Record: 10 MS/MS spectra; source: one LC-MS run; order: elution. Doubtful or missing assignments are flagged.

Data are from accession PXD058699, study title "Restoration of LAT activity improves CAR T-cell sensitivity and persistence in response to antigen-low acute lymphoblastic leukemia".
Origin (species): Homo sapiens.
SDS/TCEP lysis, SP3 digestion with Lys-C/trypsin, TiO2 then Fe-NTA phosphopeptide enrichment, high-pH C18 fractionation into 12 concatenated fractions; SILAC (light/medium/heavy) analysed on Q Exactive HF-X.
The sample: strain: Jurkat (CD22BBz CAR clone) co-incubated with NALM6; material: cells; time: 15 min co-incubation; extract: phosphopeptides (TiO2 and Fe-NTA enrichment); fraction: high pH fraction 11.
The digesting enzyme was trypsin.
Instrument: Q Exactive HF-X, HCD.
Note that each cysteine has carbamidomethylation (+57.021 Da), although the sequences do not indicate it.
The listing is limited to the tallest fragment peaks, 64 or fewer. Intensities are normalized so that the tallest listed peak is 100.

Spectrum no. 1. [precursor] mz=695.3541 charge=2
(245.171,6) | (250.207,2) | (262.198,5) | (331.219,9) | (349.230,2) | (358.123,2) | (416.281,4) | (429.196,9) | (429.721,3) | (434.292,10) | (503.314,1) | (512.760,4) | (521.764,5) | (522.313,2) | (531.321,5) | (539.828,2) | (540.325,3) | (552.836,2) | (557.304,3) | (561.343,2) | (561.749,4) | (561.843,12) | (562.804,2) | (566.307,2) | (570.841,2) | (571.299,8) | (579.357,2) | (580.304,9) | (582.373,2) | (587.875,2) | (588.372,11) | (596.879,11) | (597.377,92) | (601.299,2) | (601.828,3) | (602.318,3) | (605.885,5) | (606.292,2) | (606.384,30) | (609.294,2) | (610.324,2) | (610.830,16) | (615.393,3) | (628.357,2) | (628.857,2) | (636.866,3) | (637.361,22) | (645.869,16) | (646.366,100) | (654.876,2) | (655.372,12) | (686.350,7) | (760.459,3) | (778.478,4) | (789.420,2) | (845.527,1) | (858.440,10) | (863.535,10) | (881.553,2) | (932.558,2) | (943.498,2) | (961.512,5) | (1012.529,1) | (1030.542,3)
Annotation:
m/z 646.366: precursor-H3PO4^2+
m/z 863.535: y8-H3PO4
m/z 434.292: y4
m/z 858.440: b7-H3PO4
m/z 331.219: b3-H3PO4
m/z 429.196: b3
m/z 571.299: b10-H3PO4^2+
m/z 686.350: precursor-H2O^2+
m/z 245.171: b2-NH3
m/z 961.512: y8
m/z 262.198: b2
m/z 521.764: b9-H3PO4^2+
m/z 416.281: y4-H2O
m/z 561.749: b9-H2O^2+
m/z 1030.542: y9-H3PO4
m/z 429.721: b7-H3PO4^2+
m/z 250.207: y2
m/z 789.420: b6
m/z 609.294: b5-H2O
m/z 943.498: y8-H2O
m/z 503.314: y5-H3PO4
Proposed peptide: VR(+6.02)S(+79.97)PTR(+6.02)S(+79.97)PSVK(+4.03), near certain, 98%
Precursor mass error: +1.3 ppm

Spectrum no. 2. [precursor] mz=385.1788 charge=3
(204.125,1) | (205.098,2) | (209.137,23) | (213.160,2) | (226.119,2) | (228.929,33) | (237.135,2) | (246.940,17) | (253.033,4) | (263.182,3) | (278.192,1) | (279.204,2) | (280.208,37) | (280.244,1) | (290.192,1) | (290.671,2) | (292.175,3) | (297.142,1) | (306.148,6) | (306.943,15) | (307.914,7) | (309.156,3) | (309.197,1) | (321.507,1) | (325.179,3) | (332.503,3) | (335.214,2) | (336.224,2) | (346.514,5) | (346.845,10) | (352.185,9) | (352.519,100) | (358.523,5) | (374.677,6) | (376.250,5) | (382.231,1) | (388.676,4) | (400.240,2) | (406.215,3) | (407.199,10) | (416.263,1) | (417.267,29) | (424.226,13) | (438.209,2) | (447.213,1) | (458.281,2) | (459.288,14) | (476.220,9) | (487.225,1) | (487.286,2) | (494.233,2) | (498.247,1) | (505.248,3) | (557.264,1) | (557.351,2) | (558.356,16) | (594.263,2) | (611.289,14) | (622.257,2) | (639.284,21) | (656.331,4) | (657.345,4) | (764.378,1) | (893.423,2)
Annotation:
m/z 352.519: precursor-H3PO4^3+
m/z 280.208: y2
m/z 417.267: y3
m/z 209.137: y3^2+
m/z 639.284: b5-H3PO4
m/z 407.199: b3
m/z 476.220: b4-H3PO4
m/z 388.676: b6-H3PO4^2+
m/z 292.175: b2
m/z 325.179: y5-H3PO4^2+
m/z 263.182: y2-NH3
m/z 893.423: y7-H3PO4
m/z 290.671: y4^2+
m/z 400.240: y3-NH3
m/z 438.209: b7-H3PO4^2+
m/z 237.135: internal HV
m/z 764.378: y6-H3PO4
m/z 447.213: y7-H3PO4^2+
Proposed peptide: R(+6.02)EDS(+79.97)YHVR(+6.02), near certain, 99%
Precursor mass error: +2.6 ppm

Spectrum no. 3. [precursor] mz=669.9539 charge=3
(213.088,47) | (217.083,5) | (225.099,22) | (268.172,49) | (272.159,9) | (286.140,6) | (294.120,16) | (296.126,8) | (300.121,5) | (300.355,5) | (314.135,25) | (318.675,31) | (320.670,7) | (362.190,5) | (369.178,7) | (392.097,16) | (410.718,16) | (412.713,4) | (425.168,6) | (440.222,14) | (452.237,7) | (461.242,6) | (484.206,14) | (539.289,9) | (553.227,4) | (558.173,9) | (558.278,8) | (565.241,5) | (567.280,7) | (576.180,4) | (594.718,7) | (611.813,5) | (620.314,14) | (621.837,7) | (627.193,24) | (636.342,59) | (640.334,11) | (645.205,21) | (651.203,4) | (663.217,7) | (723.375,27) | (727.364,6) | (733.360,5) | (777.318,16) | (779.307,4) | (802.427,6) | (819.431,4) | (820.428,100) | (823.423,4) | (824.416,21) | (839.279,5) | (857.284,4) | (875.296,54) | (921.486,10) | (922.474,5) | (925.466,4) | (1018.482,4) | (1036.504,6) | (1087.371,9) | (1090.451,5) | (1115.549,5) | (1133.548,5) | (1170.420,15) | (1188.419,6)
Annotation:
m/z 820.428: y8
m/z 636.342: y6
m/z 875.296: b8
m/z 268.172: y2
m/z 213.088: internal PD
m/z 318.675: y6^2+
m/z 723.375: y7
m/z 314.135: internal PDT
m/z 225.099: b2
m/z 645.205: b6-H2O
m/z 294.120: b3-H3PO4
m/z 392.097: b3
m/z 777.318: b8-H3PO4
m/z 410.718: y8^2+
m/z 1170.420: b11-H2O
m/z 440.222: y4
m/z 484.206: internal PSSPD
m/z 921.486: y9
m/z 558.173: b5-H2O
m/z 539.289: y5
m/z 1087.371: b10
m/z 558.278: y11-H2O^2+
m/z 296.126: internal PDT-H2O
m/z 567.280: y11^2+
m/z 452.237: y9-H2O^2+
m/z 369.178: internal PSSP
m/z 594.718: b11^2+
m/z 663.217: b6
m/z 286.140: internal TPS
m/z 802.427: y8-H2O
m/z 425.168: internal PDPD
m/z 461.242: y9^2+
m/z 1036.504: y10
m/z 1188.419: b11
m/z 565.241: b6-H3PO4
m/z 217.083: internal DT
m/z 1133.548: y11
m/z 300.121: internal SPD
m/z 1090.451: b11-H3PO4
m/z 1115.549: y11-H2O
m/z 362.190: y7^2+
m/z 857.284: b8-H2O
m/z 576.180: b5
m/z 1018.482: y10-H2O
Proposed peptide: SHS(+79.97)PSSPDPDTPSPVGDSR(+6.02), near certain, 99%
Precursor mass error: +4.2 ppm

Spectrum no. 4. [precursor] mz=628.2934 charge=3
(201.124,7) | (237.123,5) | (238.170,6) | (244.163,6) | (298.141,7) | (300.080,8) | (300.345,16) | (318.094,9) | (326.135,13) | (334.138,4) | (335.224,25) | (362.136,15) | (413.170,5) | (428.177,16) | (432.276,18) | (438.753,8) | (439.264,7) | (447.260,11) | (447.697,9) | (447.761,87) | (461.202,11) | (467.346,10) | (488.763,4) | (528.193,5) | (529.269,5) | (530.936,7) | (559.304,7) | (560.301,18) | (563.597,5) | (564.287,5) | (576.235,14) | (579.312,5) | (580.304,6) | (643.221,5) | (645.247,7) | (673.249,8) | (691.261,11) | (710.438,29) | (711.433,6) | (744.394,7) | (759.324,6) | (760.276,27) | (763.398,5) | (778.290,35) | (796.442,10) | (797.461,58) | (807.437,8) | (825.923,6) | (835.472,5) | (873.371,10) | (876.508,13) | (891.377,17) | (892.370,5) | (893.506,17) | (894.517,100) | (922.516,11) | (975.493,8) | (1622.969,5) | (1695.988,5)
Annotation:
m/z 894.517: y9
m/z 447.761: y9^2+
m/z 797.461: y8
m/z 778.290: b7-H3PO4
m/z 710.438: y7
m/z 335.224: y3
m/z 560.301: internal PSGGEK(+4.03)
m/z 891.377: b8-H3PO4
m/z 428.177: internal PSGGE
m/z 362.136: b3-H3PO4
m/z 576.235: b5-H3PO4
m/z 876.508: y9-H2O
m/z 461.202: b4-H3PO4
m/z 691.261: b6-H3PO4
m/z 467.346: y4
m/z 318.094: internal DDS
m/z 438.753: y9-H2O^2+
m/z 201.124: internal SL
m/z 238.170: y2
Proposed peptide: YS(+79.97)EVDDSLPSGGEK(+4.03)PSK(+4.03), very likely, 85%; YSEVDDS(+79.97)LPSGGEK(+4.03)PSK(+4.03), long shot, 5%
The site of the modification is ambiguous.
Precursor mass error: +5.2 ppm

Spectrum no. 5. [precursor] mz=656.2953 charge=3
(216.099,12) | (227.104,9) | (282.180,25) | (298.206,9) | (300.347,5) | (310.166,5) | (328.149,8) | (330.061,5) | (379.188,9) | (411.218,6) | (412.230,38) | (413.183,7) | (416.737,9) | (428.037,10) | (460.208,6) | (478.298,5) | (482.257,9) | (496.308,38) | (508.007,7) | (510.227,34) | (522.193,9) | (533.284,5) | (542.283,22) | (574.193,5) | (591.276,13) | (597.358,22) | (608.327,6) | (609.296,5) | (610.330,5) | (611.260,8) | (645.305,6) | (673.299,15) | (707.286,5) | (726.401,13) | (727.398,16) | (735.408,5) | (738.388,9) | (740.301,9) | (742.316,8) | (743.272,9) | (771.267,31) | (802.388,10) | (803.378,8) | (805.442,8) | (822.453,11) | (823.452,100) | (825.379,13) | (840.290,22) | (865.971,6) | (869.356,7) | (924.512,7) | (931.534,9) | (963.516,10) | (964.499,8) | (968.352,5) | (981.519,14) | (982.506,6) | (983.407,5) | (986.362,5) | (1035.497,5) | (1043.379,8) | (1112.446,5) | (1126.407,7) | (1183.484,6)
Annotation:
m/z 823.452: y7
m/z 496.308: y4
m/z 412.230: y7^2+
m/z 510.227: b4-H3PO4
m/z 771.267: b5
m/z 840.290: b6-H2O
m/z 597.358: y5
m/z 673.299: b5-H3PO4
m/z 981.519: y9
m/z 726.401: y6
m/z 216.099: internal SQ
m/z 963.516: y9-H2O
m/z 743.272: a5
m/z 298.206: y2
m/z 522.193: b8^2+
m/z 227.104: internal PE
m/z 379.188: b3-H3PO4
m/z 482.257: y9-H2O^2+
m/z 1043.379: b8
m/z 328.149: internal TPE
m/z 964.499: y9-NH3
m/z 805.442: y7-H2O
m/z 924.512: y8
m/z 1126.407: b9-H2O
m/z 478.298: y4-H2O
m/z 310.166: b2
m/z 968.352: b7-H2O
m/z 986.362: b7
Proposed peptide: R(+6.02)M(+15.99)S(+79.97)MYSQGTPETPTFK(+4.03), very likely, 95%
Precursor mass error: +1.5 ppm

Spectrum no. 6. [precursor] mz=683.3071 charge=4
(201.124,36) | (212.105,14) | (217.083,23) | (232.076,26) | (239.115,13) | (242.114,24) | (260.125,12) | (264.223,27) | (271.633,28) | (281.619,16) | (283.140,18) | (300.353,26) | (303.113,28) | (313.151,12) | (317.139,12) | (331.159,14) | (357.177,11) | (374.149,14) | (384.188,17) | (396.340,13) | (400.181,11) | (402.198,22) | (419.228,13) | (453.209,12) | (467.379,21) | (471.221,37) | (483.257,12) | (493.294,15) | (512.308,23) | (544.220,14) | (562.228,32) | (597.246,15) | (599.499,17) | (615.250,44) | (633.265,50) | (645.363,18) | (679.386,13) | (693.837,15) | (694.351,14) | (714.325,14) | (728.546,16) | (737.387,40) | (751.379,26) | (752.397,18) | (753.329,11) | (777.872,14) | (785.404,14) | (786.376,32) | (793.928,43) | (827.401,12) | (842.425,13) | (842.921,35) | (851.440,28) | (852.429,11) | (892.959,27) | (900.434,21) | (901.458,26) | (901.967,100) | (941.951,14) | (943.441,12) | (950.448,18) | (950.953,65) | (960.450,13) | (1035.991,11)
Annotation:
m/z 950.953: y16-H3PO4^2+
m/z 633.265: b7
m/z 615.250: b7-H2O
m/z 842.921: y14-H3PO4^2+
m/z 786.376: y13-H3PO4^2+
m/z 562.228: b6
m/z 303.113: internal AAC
m/z 264.223: y2
m/z 242.114: b3-H2O
m/z 402.198: b5
m/z 467.379: y4
m/z 900.434: y15-H3PO4^2+
m/z 645.363: y11-H3PO4^2+
m/z 599.499: y5
m/z 384.188: b5-H2O
m/z 728.546: y6
m/z 544.220: b6-H2O
m/z 694.351: y11^2+
m/z 374.149: internal AAAC
m/z 331.159: b4
m/z 714.325: b8-H2O
m/z 396.340: y3
m/z 313.151: b4-H2O
m/z 260.125: b3
m/z 1035.991: y18-H3PO4^2+
Proposed peptide: TSAAACAVTDLS(+79.97)DDS(+79.97)DFDEK(+4.03)AK(+4.03)LK(+4.03), near certain, 98%
Precursor mass error: +2.2 ppm

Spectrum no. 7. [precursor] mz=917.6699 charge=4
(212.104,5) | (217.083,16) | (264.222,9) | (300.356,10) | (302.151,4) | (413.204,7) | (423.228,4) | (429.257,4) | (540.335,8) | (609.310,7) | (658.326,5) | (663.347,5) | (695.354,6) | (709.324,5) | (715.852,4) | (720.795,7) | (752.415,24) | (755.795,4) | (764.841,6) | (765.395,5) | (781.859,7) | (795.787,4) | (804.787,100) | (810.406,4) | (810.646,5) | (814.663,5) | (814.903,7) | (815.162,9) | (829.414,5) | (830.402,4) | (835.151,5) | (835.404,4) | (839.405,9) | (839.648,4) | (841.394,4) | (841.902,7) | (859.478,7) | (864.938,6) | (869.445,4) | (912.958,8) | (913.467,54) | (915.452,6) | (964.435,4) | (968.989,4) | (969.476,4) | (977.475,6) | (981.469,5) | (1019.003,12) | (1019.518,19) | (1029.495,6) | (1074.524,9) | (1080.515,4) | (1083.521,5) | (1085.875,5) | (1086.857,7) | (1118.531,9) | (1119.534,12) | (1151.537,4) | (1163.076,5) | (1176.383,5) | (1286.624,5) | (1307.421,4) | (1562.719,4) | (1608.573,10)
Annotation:
m/z 913.467: y15^2+
m/z 752.415: y6
m/z 217.083: b2
m/z 1019.003: y17-H3PO4^2+
m/z 264.222: y2
m/z 540.335: y4
m/z 609.310: y15^3+
m/z 864.938: y14^2+
m/z 765.395: y12^2+
m/z 829.414: y13^2+
m/z 1083.521: y18-H3PO4^2+
m/z 968.989: y16-NH3^2+
Proposed peptide: TDPS(+79.97)LDLHSLSSAET(+79.97)QPAQEELR(+6.02)EDPDFEIK(+4.03), long shot, 15%; TDPSLDLHS(+79.97)LSSAET(+79.97)QPAQEELR(+6.02)EDPDFEIK(+4.03), long shot, 15%; TDPSLDLHSLS(+79.97)SAET(+79.97)QPAQEELR(+6.02)EDPDFEIK(+4.03), long shot, 15%; TDPSLDLHSLSS(+79.97)AET(+79.97)QPAQEELR(+6.02)EDPDFEIK(+4.03), long shot, 10%
The site of the modification is ambiguous.

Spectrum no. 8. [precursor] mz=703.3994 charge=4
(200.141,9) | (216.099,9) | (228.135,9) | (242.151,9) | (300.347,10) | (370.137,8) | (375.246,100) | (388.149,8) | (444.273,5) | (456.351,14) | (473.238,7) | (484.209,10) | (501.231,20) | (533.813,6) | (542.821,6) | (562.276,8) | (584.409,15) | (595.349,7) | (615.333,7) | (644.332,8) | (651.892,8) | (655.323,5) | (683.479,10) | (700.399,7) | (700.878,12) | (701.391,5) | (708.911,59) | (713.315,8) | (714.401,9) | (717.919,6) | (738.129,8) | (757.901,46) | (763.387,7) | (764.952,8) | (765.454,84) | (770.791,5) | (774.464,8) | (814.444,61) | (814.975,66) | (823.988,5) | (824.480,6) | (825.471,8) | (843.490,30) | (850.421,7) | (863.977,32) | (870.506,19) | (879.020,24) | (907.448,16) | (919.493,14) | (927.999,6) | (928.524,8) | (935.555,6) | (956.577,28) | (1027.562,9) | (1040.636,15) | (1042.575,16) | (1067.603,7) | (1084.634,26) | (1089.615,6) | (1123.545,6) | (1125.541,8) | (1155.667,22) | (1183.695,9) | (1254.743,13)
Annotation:
m/z 375.246: y3
m/z 765.454: y14-H3PO4^2+
m/z 814.444: y14^2+
m/z 708.911: y13-H3PO4^2+
m/z 757.901: y13^2+
m/z 863.977: y15^2+
m/z 843.490: b8
m/z 956.577: b9
m/z 1084.634: b10
m/z 879.020: y16-H3PO4^2+
m/z 1155.667: y20^2+
m/z 501.231: b5
m/z 1040.636: b19-H2O^2+
m/z 456.351: internal IK(+4.03)PI
m/z 919.493: y16-NH3^2+
m/z 700.878: y12^2+
m/z 484.209: b5-NH3
m/z 200.141: internal NI-CO
m/z 242.151: internal LQ
m/z 216.099: internal TN
m/z 1027.562: y10-H3PO4
m/z 228.135: internal NI
m/z 1183.695: b11
m/z 388.149: b4
m/z 713.315: y6
m/z 651.892: y12-H3PO4^2+
m/z 1125.541: y10
m/z 825.471: b8-H2O
m/z 370.137: b4-H2O
m/z 644.332: y11^2+
m/z 595.349: y11-H3PO4^2+
m/z 473.238: a5
m/z 615.333: b6-H2O
m/z 1067.603: b10-NH3
m/z 1089.615: y19^2+
m/z 542.821: b10^2+
m/z 927.999: y16^2+
m/z 533.813: b10-H2O^2+
m/z 935.555: y17-H3PO4^2+
m/z 770.791: y20^3+
m/z 444.273: y4-H3PO4
Proposed peptide: GDTNIK(+4.03)PILQVINIR(+6.02)PITTGNS(+79.97)PPR(+6.02), near certain, 98%
Precursor mass error: +4.6 ppm

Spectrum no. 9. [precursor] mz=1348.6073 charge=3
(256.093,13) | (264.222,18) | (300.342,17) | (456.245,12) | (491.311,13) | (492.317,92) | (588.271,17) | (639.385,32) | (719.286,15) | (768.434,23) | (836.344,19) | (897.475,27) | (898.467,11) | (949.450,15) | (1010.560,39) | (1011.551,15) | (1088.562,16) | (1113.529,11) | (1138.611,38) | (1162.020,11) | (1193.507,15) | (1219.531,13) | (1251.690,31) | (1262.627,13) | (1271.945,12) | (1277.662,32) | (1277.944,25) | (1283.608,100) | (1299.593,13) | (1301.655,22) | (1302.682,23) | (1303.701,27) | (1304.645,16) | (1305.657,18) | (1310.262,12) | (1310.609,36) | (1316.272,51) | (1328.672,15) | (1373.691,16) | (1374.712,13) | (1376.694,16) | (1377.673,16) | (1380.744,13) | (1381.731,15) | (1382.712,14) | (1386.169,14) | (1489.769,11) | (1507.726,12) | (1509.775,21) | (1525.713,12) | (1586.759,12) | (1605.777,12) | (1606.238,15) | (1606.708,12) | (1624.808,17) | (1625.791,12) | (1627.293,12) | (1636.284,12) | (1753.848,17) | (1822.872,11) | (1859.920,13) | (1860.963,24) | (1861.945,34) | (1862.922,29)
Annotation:
m/z 492.317: y4
m/z 1010.560: y8
m/z 1138.611: y9
m/z 639.385: y5
m/z 1251.690: y10
m/z 897.475: y7
m/z 768.434: y6
m/z 1509.775: y12
m/z 264.222: y2
m/z 1624.808: y13
m/z 1753.848: y14
m/z 1377.673: y22-H2O^2+
m/z 1380.744: y11
m/z 256.093: b3-NH3
m/z 1822.872: y15-H3PO4
Proposed peptide: NASAS(+79.97)FQELEDK(+4.03)K(+4.03)ELSEES(+79.97)EDEELQLEEFPMLK(+4.03), long shot, 30%; NASAS(+79.97)FQELEDK(+4.03)K(+4.03)ELS(+79.97)EESEDEELQLEEFPMLK(+4.03), long shot, 30%; NASASFQELEDK(+4.03)K(+4.03)ELS(+79.97)EES(+79.97)EDEELQLEEFPMLK(+4.03), long shot, 10%; NAS(+79.97)ASFQELEDK(+4.03)K(+4.03)ELSEES(+79.97)EDEELQLEEFPMLK(+4.03), long shot, 5%
The site of the modification is ambiguous.

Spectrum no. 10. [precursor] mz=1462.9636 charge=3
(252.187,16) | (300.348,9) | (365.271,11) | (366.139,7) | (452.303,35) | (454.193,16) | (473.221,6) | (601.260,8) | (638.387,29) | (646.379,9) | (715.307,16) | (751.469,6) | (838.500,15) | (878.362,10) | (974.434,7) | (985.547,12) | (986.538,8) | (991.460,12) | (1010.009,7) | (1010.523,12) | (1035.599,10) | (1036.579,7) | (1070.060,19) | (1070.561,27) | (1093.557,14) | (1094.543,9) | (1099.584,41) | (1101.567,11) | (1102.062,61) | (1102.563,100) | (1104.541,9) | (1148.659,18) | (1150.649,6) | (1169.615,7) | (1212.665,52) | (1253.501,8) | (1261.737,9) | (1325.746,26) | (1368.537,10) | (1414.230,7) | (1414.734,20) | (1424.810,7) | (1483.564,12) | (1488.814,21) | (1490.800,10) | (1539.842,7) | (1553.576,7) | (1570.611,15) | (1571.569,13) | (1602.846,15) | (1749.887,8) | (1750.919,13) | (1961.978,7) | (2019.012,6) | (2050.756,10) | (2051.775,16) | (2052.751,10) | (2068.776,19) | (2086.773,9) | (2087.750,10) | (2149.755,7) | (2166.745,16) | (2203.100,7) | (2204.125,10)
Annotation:
m/z 1102.563: y19^2+ isotope
m/z 1102.062: y19^2+
m/z 1212.665: y10
m/z 1099.584: y9
m/z 452.303: y4
m/z 638.387: y5
m/z 1070.561: y19-CH4SO^2+ isotope
m/z 1325.746: y11
m/z 1488.814: y12
m/z 1070.060: y19-CH4SO^2+
m/z 1148.659: y10-CH4SO
m/z 252.187: y2
m/z 2166.745: b20-H2O
m/z 454.193: internal PSGPD
m/z 1602.846: y13
m/z 838.500: y7
m/z 1570.611: b14
m/z 1093.557: y19-NH3^2+
m/z 985.547: y8
m/z 1483.564: b13
m/z 365.271: y3
m/z 1368.537: b12
m/z 2086.773: b20-H3PO4
m/z 601.260: internal PSGPDF
m/z 1253.501: b11
m/z 1961.978: y16
m/z 1424.810: y12-CH4SO
m/z 2203.100: y19
m/z 1553.576: b14-NH3
m/z 1010.009: y17^2+
m/z 751.469: y6
m/z 2019.012: y17
Proposed peptide: AAEEDETQNQHDDSSSDS(+79.97)GTPSGPDFNYILNM(+15.99)SLWSLTK(+4.03), long shot, 35%; AAEEDETQNQHDDSSS(+79.97)DSGTPSGPDFNYILNM(+15.99)SLWSLTK(+4.03), long shot, 30%; AAEEDETQNQHDDSS(+79.97)SDSGTPSGPDFNYILNM(+15.99)SLWSLTK(+4.03), long shot, 20%; AAEEDETQNQHDDS(+79.97)SSDSGTPSGPDFNYILNM(+15.99)SLWSLTK(+4.03), long shot, 5%
The site of the modification is ambiguous.